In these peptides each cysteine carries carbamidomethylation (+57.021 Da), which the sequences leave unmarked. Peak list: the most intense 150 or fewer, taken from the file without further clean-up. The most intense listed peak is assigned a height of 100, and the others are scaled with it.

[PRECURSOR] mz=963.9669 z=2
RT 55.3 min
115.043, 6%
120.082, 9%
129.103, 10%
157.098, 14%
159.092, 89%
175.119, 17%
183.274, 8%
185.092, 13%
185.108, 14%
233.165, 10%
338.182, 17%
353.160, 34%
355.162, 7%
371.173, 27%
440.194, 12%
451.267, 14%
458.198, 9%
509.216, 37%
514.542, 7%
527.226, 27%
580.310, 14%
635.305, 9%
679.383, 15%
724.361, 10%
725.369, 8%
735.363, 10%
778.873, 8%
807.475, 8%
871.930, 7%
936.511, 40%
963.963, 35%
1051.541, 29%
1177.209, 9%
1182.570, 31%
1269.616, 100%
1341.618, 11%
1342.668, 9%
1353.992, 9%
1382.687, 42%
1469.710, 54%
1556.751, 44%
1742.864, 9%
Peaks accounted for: 157.098: a2; 159.092: imm. W; 175.119: y1; 185.092: b2; 338.182: y2; 353.160: b3-H2O; 371.173: b3; 440.194: b4-H2O; 451.267: y3; 458.198: b4; 527.226: b5-H2O; 580.310: y4; 635.305: y10 2+; 679.383: y5; 735.363: y12 2+; 778.873: y13 2+; 807.475: y6; 871.930: y14 2+; 936.511: y7; 963.963: precursor 2+; 1051.541: y8; 1182.570: y9; 1269.616: y10; 1382.687: y11; 1469.710: y12; 1556.751: y13; 1742.864: y14
Rank 1: [Delta:H(2)C(2)]-ASWSSLSMDEKVELYR, 85%; anything else, 15%
PTMs: an acetaldehyde adduct on the N-terminus
Calculated monoisotopic mass: 1925.9193 Da
Explained intensity: 82%
Bond coverage: 14 of 15
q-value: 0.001
Protein match: Cytochrome c oxidase subunit 4 isoform 1, mitochondrial (COX4I1, P13073)
Residues: 68-83
Species: Homo sapiens

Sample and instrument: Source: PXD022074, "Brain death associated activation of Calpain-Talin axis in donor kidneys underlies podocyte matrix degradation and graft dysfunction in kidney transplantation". Taxon: Homo sapiens. Experimental condition: run type: fraction series; material: kidney cortex biopsy, pooled; fraction: gel slice 22. The enzyme used for digestion was trypsin. The instrument used was Q Exactive HF.